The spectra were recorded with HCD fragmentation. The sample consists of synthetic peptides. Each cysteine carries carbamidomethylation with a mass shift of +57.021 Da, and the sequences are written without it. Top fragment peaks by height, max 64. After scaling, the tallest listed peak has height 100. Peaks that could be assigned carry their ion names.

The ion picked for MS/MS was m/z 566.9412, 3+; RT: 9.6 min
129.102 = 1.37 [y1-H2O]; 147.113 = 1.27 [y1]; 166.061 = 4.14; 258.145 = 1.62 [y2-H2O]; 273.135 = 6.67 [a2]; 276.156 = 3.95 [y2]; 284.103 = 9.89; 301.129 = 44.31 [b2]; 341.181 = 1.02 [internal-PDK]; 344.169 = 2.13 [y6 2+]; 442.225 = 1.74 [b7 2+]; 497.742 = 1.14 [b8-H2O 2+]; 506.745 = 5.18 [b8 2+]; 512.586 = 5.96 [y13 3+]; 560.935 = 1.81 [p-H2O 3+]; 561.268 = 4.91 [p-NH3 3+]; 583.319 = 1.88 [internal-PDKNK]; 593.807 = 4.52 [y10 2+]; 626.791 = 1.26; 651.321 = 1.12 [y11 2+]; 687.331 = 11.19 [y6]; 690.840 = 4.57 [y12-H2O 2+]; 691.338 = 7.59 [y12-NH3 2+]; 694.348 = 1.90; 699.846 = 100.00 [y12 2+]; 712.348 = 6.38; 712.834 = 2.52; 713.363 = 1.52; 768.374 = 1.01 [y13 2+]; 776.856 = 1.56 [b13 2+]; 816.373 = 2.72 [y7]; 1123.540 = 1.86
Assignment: YHPDKNKEPNAEEK, 0.99
Modifications: none; Molecular formula: C73H111N21O26; Calculated monoisotopic mass: 1697.8009 Da; Precursor error: +0.5 ppm; Intensity explained: 88%; Bond coverage: 8 of 13